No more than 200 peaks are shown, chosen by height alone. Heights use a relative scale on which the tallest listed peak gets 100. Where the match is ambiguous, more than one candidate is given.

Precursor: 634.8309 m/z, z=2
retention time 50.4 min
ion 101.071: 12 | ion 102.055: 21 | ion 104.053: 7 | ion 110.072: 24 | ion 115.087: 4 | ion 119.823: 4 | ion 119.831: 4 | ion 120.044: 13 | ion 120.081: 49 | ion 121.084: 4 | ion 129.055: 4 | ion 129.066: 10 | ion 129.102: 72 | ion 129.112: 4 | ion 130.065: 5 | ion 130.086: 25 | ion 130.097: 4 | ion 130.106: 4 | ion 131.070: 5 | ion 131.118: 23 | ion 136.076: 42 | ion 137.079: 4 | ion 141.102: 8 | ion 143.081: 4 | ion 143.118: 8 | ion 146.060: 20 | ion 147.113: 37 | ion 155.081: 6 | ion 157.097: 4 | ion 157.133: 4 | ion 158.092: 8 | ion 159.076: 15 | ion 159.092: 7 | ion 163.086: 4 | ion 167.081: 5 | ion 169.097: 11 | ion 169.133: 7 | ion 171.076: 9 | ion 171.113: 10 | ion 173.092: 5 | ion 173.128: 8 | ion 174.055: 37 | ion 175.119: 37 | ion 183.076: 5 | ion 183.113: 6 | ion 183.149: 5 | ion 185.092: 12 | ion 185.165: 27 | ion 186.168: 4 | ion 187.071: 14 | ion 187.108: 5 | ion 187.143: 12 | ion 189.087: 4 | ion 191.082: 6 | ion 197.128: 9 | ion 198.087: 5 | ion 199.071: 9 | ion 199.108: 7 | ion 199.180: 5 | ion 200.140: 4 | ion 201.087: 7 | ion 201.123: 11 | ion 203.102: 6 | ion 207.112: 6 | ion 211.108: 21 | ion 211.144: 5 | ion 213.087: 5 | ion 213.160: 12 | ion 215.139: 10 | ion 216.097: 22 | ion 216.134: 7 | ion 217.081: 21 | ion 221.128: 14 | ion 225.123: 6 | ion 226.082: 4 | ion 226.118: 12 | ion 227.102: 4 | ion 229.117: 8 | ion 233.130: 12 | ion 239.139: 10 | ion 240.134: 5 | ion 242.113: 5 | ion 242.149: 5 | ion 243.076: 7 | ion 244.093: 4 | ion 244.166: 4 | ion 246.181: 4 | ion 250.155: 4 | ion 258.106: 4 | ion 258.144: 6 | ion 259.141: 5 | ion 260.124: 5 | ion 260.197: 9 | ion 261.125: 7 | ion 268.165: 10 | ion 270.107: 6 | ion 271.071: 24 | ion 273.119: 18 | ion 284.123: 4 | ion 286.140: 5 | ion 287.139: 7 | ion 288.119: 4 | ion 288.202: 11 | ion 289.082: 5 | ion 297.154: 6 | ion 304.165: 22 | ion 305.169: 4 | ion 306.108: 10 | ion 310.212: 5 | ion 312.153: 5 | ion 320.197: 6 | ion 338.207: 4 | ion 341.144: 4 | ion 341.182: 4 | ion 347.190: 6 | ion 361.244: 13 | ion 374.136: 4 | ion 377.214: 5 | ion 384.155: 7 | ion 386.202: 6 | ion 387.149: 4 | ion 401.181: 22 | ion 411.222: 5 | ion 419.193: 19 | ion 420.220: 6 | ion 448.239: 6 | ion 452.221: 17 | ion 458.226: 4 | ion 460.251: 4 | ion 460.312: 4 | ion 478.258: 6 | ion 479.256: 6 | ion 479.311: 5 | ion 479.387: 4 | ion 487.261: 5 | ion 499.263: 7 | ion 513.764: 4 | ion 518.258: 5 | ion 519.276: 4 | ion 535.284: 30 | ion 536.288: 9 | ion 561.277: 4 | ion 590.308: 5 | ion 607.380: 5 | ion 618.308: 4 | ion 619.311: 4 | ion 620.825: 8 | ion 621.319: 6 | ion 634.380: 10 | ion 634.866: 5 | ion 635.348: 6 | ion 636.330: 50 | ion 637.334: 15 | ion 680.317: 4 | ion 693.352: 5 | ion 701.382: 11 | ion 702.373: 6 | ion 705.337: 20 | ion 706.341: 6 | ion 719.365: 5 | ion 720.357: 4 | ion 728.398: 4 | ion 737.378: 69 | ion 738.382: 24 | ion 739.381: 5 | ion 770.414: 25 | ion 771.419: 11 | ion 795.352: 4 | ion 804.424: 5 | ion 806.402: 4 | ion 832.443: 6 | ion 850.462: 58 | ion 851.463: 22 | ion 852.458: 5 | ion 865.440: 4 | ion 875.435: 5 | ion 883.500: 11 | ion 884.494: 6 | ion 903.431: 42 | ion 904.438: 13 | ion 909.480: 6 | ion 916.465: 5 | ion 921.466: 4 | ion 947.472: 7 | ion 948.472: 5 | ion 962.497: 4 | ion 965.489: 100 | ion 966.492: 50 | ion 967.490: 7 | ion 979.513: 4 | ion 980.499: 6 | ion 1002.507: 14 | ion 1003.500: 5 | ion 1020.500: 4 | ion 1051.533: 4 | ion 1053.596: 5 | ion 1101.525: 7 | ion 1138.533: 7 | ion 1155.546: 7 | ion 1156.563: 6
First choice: LM[Oxidation]SARARYER
Confidence: 95%
Calculated monoisotopic mass: 1267.6455 Da
Error: +1.3 ppm
Share of listed intensity explained: 23%
Backbone bonds with an ion: 5 of 9
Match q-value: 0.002
Stretches of unproven order: S3-A4, R5-Y8
Assignments: 175.119 = y1, 304.165 = y2, 850.462 = y6, 1155.546 = y9, 261.125 = b2, 419.193 = b4, 965.489 = b8, 158.092 = y1-NH3, 287.139 = y2-NH3, 832.443 = y6-H2O, 1138.533 = y9-NH3, 197.128 = b2-CH4SO, 401.181 = b4-H2O, 947.472 = b8-H2O, 233.130 = a2, 306.108 = internal M[Oxidation]SA, 102.055 = immonium E, 104.053 = immonium M, 129.112 = immonium R, 136.076 = immonium Y, 137.079 = immonium Y 13C, 305.169 = y2 13C, 851.463 = y6 13C, 948.472 = b8-H2O 13C, 966.492 = b8 13C, 967.490 = b8 13C2

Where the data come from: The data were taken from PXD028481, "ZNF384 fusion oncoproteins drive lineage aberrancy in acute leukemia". organism=Homo sapiens. Proteolysis was carried out with trypsin. Instrument and fragmentation method: Q Exactive, HCD.